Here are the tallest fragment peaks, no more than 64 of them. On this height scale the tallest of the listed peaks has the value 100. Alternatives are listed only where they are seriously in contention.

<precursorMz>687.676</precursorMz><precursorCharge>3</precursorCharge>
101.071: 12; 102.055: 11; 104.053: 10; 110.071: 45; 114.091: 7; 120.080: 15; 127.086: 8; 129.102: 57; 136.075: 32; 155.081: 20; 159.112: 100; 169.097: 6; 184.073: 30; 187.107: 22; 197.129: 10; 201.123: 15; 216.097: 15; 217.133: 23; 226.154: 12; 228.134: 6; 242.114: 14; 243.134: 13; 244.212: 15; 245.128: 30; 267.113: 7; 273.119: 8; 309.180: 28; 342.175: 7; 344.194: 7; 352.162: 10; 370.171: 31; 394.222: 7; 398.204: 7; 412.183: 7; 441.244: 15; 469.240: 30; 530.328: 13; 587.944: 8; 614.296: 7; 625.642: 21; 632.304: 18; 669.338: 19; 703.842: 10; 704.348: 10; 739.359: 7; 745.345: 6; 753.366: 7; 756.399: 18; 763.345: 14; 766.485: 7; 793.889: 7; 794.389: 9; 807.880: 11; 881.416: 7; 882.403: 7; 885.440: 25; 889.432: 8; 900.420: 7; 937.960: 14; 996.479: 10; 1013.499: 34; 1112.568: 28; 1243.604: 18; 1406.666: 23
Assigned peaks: 398.204 -> y3 +HEI, 756.399 -> y6 +TRT, 885.440 -> y7 +E, 1013.499 -> y8 +Q, 1112.568 -> y9 +V, 1243.604 -> y10 +M, 703.842 -> y11²⁺ +Y, 753.366 -> y12²⁺ +V, 889.432 -> y15²⁺ +GSQ, 937.960 -> y16²⁺ +P, 625.642 -> y16³⁺, 187.107 -> b2 +SV, 1406.666 -> b13, 114.091 -> y1-H2O, 243.134 -> y2-H2O, 739.359 -> y6-NH3, 996.479 -> y8-NH3, 169.097 -> b2-H2O, 159.112 -> a2, 127.086 -> PG-CO internal, 155.081 -> PG internal, 197.129 -> VP internal, 216.097 -> SQ internal, 228.134 -> QV internal, 242.114 -> PGS internal, 273.119 -> GSQ internal, 370.171 -> PGSQ internal, 469.240 -> PGSQV internal, 632.304 -> PGSQVY internal, 101.071 -> imm. Q, 102.055 -> imm. E, 104.053 -> imm. M, 110.071 -> imm. H, 136.075 -> imm. Y, 704.348 -> y11²⁺+i
First choice: SVPGSQVYMVQETRTHEI (very high)
Mods: none
Elemental formula: C88H141N25O30S
Theoretical neutral mass: 2059.9997 Da
Intensity explained: 62%
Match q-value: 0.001
Protein match: Paramyosin, long form (LOC103508718, A0A3Q0IRX6)
Protein's organism: Diaphorina citri
Neutral mass: 2060.006 Da
Order taken from the database: S1-V2, G4-Q6, R14-T15, H16-I18

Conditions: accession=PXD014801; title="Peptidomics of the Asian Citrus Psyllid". The sample analysed here came from Diaphorina citri. Take into account that no protease digestion was applied to these peptides. Measurements were performed with Orbitrap Fusion Lumos as the instrument.